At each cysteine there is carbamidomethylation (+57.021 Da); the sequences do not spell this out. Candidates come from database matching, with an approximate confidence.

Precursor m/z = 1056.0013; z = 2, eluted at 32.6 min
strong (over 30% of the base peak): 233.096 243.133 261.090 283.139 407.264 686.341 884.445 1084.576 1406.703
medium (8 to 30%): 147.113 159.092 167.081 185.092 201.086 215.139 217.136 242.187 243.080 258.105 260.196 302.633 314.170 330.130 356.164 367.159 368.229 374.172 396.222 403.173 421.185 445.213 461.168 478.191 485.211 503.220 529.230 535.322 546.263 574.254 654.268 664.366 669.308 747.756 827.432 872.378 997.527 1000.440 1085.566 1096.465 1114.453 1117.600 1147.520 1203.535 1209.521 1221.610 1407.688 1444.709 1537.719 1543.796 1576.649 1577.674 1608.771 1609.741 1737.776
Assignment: EMIEAMGGAHSIGYEQFLK - very high, 99%
Theoretical neutral mass: 2109.9863 Da
Precursor mass error: +0.8 ppm
Intensity explained: 60%
Backbone bonds with an ion: 15 of 18
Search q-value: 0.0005
From protein: phosphatidylinositol 3-kinase (PF3D7_0515300, Q8I3V5)
Location: 2029-2047
Protein's organism: Plasmodium falciparum
Observed mass: 2109.988 Da
Identified fragments: 147.113 -> y1; 201.086 -> EA internal; 215.139 -> IE-CO internal; 233.096 -> a2; 242.187 -> y2-H2O; 243.080 -> b2-H2O; 243.133 -> IE internal; 258.105 -> EQ internal; 260.196 -> y2; 261.090 -> b2; 314.170 -> IEA internal; 356.164 -> b3-H2O; 374.172 -> b3; 407.264 -> y3; 445.213 -> MIEA internal; 478.191 -> GYEQ internal; 485.211 -> b4-H2O; 503.220 -> b4; 535.322 -> y4; 574.254 -> b5; 664.366 -> y5; 827.432 -> y6; 872.378 -> b9-H2O; 884.445 -> y7; 997.527 -> y8; 1084.576 -> y9; 1096.465 -> b11-H2O; 1114.453 -> b11; 1209.521 -> b12-H2O; 1221.610 -> y10; 1406.703 -> y13; 1537.719 -> y14; 1576.649 -> b15; 1608.771 -> y15

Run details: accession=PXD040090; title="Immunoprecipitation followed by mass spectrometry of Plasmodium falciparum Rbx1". Organism of origin: Plasmodium falciparum 3D7. Sample conditions: treatment: Myc-Trap immunoprecipitation; extract: anti-Myc immunoprecipitate eluate. For digestion, trypsin was used. Tandem mass spectra were obtained on Q Exactive HF by means of HCD fragmentation.